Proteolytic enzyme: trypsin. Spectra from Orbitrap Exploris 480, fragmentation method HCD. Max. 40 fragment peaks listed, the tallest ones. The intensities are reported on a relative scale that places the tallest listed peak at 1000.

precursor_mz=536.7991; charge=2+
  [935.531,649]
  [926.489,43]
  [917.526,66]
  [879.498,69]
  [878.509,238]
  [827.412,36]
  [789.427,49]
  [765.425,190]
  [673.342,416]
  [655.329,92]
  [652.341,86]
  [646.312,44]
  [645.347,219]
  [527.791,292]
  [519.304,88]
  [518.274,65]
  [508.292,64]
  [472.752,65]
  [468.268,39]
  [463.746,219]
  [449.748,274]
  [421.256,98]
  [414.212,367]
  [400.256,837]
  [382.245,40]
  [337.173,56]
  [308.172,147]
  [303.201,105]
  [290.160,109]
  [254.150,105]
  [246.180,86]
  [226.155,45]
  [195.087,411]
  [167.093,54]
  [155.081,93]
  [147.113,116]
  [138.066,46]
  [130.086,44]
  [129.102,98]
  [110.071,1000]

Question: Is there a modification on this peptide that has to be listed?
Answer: Negative.

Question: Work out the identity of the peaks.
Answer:
* 110.071 = immonium H
* 129.102 = y1-H2O
* 130.086 = y1-NH3
* 147.113 = y1
* 155.081 = int. PG
* 167.093 = a2
* 195.087 = b2
* 246.180 = y2
* 254.150 = int. PGV
* 290.160 = b3-H2O
* 303.201 = y3
* 308.172 = b3
* 337.173 = b6++
* 382.245 = y4-H2O
* 400.256 = y4
* 414.212 = b8++
* 421.256 = b4
* 463.746 = b9++
* 468.268 = y9++
* 518.274 = b5-H2O
* 527.791 = prec-H2O++
* 645.347 = a6
* 652.341 = y6
* 655.329 = b6-H2O
* 673.342 = b6
* 765.425 = y7
* 827.412 = b8
* 878.509 = y8
* 917.526 = y9-H2O
* 926.489 = b9
* 935.531 = y9

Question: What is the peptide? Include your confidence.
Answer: HGLLDHPGVK (confidence 0.99)

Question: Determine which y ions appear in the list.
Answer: y1, y2, y3, y4, y6, y7, y8 and y9.